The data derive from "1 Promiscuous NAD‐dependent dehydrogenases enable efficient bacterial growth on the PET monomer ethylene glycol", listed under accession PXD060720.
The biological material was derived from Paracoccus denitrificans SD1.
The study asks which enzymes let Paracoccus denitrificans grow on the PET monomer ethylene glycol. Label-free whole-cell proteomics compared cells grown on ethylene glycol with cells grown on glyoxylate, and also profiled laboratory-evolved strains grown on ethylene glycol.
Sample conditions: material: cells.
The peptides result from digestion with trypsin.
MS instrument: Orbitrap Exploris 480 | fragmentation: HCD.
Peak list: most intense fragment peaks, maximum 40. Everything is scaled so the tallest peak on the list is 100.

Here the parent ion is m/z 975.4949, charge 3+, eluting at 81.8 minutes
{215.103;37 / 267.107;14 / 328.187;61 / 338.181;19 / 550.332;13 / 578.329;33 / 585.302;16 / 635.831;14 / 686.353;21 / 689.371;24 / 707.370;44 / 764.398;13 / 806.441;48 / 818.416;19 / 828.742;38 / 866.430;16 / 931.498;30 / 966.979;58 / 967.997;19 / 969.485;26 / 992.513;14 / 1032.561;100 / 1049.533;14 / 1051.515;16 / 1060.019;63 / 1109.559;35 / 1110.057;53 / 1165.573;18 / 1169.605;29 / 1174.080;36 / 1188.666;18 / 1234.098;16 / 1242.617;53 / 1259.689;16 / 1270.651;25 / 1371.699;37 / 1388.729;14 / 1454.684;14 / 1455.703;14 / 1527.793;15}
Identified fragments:
- 1060.019: y18^2
- 328.187: b3
- 966.979: y17^2
- 1110.057: y19^2 iso1
- 1242.617: y21^2
- 806.441: b7
- 707.370: b6
- 215.103: b2
- 1371.699: y11
- 1174.080: y20^2
- 1109.559: y19^2
- 578.329: b5
- 931.498: y7
- 1169.605: y9
- 969.485: parent-18^3
- 1270.651: y10
- 689.371: y5
- 686.353: y11^2
- 338.181: y2
- 818.416: y6
- 1165.573: y20-17^2
- 1051.515: y18-17^2
- 585.302: y9^2
- 866.430: y22^3
- 1234.098: y21-17^2
- 1527.793: y13
- 992.513: b8
- 635.831: y10^2
- 1049.533: b9
- 267.107: int(HE)
- 550.332: a5
- 764.398: y13^2
Suggested sequence: DVLLHEVWGYNAGVTTHTLETHIYR, 0.99
Modifications: none
Explained intensity: 80%
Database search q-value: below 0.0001
Source protein: Two component transcriptional regulator, winged helix family (Pden_2374, A1B4M0)
Stretches of unproven order: D1-V2, Y10-A12, G13-V14, H17-T18, T21-I23, Y24-R25